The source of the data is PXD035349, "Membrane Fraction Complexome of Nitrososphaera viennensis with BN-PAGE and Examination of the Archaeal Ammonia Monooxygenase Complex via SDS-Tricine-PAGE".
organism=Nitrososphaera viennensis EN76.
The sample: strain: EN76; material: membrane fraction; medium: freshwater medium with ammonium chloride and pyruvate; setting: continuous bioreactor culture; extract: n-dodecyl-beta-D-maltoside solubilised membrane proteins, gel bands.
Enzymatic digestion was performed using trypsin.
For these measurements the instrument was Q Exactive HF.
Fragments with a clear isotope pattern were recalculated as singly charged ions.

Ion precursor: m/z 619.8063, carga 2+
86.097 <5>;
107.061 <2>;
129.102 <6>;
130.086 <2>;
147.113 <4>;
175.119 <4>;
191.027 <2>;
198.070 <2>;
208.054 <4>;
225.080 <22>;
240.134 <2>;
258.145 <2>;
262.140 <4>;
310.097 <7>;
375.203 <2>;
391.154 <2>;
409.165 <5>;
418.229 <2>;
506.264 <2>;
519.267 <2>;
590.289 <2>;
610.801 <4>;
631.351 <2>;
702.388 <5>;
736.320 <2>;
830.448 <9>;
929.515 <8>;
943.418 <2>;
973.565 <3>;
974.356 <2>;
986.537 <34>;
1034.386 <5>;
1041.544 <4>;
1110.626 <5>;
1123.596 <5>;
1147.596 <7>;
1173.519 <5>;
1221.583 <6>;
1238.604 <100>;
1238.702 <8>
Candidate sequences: {"ADPGFIVNYDK": 0.60}
Neutral mass: 1237.598 Da
Peak assignments:
  1238.60 prec
  129.10 y1-H2O
  86.10 imm L/I
  262.14 y2
  610.80 prec-H2O(2+)
  147.11 y1
  130.09 y1-NH3